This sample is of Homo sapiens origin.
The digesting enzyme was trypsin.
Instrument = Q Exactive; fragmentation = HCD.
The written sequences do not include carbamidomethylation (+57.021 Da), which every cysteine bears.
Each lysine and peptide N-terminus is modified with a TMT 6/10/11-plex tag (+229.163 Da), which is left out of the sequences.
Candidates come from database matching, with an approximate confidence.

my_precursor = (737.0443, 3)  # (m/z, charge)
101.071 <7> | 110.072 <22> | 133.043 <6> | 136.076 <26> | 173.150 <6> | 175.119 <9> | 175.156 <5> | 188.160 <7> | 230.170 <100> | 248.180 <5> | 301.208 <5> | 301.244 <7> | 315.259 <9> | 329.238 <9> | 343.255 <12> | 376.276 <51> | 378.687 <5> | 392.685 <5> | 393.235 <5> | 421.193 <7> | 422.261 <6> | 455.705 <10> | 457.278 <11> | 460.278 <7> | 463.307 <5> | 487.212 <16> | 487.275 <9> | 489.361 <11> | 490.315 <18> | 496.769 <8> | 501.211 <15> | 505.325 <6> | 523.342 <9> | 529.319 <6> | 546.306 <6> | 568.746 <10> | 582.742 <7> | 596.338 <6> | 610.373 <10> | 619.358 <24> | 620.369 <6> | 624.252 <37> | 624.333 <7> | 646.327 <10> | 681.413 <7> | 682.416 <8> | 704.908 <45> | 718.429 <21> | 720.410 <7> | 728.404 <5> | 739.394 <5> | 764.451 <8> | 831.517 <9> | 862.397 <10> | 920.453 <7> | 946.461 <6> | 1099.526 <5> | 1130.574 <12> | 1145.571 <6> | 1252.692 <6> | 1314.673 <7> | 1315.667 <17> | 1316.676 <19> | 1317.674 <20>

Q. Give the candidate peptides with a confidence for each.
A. QEHCGCYTLLVENK
Estimated confidence: 99%

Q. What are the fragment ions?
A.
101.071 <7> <immonium Q> | 110.072 <22> <immonium H> | 133.043 <6> <immonium C(cam)> | 136.076 <26> <immonium Y> | 173.150 <6> <n/a> | 175.119 <9> <n/a> | 175.156 <5> <n/a> | 188.160 <7> <n/a> | 230.170 <100> <intact tag> | 248.180 <5> <n/a> | 301.208 <5> <n/a> | 301.244 <7> <n/a> | 315.259 <9> <n/a> | 329.238 <9> <n/a> | 343.255 <12> <n/a> | 376.276 <51> <y1> | 378.687 <5> <n/a> | 392.685 <5> <b4^2+> | 393.235 <5> <n/a> | 421.193 <7> <b5^2+> | 422.261 <6> <n/a> | 455.705 <10> <n/a> | 457.278 <11> <n/a> | 460.278 <7> <n/a> | 463.307 <5> <n/a> | 487.212 <16> <n/a> | 487.275 <9> <b2> | 489.361 <11> <n/a> | 490.315 <18> <y2> | 496.769 <8> <n/a> | 501.211 <15> <b6^2+> | 505.325 <6> <n/a> | 523.342 <9> <n/a> | 529.319 <6> <n/a> | 546.306 <6> <n/a> | 568.746 <10> <n/a> | 582.742 <7> <b7^2+> | 596.338 <6> <a3> | 610.373 <10> <n/a> | 619.358 <24> <y3> | 620.369 <6> <n/a> | 624.252 <37> <b8-H2O^2+> | 624.333 <7> <b3> | 646.327 <10> <n/a> | 681.413 <7> <n/a> | 682.416 <8> <n/a> | 704.908 <45> <n/a> | 718.429 <21> <y4> | 720.410 <7> <n/a> | 728.404 <5> <n/a> | 739.394 <5> <n/a> | 764.451 <8> <n/a> | 831.517 <9> <y5> | 862.397 <10> <n/a> | 920.453 <7> <n/a> | 946.461 <6> <n/a> | 1099.526 <5> <n/a> | 1130.574 <12> <n/a> | 1145.571 <6> <n/a> | 1252.692 <6> <n/a> | 1314.673 <7> <n/a> | 1315.667 <17> <n/a> | 1316.676 <19> <n/a> | 1317.674 <20> <n/a>

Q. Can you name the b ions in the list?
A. b2, b3, b4, b5, b6 and b7.

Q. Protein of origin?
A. Myosin light chain kinase, smooth muscle (MYLK, Q15746), residues 1302 to 1315.

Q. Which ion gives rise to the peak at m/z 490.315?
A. Ion y2 is the peak at m/z 490.315: the last 2 residues (NK), charge 1+.

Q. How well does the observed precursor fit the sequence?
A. m/z (calc) = 737.0430; error = +1.7 ppm.